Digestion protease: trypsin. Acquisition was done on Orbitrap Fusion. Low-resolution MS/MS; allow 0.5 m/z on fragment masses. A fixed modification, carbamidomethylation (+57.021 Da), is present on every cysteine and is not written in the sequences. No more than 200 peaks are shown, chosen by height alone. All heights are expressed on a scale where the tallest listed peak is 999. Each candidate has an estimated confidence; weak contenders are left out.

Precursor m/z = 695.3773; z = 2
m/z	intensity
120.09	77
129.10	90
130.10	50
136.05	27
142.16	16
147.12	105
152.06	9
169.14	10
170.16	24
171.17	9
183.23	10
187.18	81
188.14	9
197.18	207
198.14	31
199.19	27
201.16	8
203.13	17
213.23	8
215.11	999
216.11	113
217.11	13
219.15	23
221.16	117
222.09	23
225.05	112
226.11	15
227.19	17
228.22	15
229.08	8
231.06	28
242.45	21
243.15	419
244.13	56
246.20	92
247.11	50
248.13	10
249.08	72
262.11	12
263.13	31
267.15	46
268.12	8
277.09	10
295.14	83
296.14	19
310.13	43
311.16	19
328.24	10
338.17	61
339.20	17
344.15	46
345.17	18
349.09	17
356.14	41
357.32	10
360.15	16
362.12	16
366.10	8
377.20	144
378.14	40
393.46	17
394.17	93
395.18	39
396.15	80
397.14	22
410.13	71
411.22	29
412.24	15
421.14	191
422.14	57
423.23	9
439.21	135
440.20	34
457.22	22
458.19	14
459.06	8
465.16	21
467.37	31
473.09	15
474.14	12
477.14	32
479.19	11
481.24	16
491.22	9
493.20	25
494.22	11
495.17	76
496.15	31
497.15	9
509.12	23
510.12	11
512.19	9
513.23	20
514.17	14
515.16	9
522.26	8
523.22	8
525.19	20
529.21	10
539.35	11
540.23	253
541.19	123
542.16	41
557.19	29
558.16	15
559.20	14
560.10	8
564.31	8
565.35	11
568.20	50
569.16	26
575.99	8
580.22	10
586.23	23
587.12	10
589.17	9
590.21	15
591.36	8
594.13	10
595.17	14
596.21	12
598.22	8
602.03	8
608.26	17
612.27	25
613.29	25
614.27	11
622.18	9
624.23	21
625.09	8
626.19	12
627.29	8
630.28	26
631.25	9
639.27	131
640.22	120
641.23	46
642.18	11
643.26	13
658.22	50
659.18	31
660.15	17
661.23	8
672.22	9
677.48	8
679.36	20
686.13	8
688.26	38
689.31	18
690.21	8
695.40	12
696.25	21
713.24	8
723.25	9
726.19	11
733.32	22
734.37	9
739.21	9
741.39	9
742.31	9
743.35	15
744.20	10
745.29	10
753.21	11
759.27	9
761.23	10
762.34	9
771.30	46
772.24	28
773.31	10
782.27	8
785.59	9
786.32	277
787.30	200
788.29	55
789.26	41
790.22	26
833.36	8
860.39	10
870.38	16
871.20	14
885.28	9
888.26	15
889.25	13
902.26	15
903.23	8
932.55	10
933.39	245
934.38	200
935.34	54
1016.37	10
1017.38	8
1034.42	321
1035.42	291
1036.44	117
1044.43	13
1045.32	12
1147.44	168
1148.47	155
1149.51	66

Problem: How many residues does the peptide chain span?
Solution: It contains 11 residues.

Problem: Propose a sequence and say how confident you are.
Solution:
1. EIITFFVYMVK (confident)

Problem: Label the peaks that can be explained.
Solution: y1 147.12, y2 246.20, y3 377.20, y4 540.23, y5 639.27, y6 786.32, y6^2+ 394.17, y7 933.39, y8 1034.42, y9 1147.44, b2 243.15, b3 356.14, b4 457.22, y1-H2O 129.10, b2-H2O 225.05, b3-H2O 338.17, b4-H2O 439.21, b5-H2O 586.23, b6-H2O 733.32, a2 215.11, imm F 120.09, imm Y 136.05, b3 M+1 357.32, y3 M+1 378.14, b5-H2O M+1 587.12, b6-H2O M+1 734.37

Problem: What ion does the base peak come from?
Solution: m/z 215.11 corresponds to a2, i.e. the first 2 residues (EI), charge 1+, minus CO.

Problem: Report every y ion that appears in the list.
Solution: y1, y2, y3, y4, y5, y6, y7, y8 and y9.

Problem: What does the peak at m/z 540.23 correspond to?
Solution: The peak at m/z 540.23 is assigned to y4, which represents the last 4 residues (YMVK), charge 1+.

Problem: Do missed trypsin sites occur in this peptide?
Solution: No.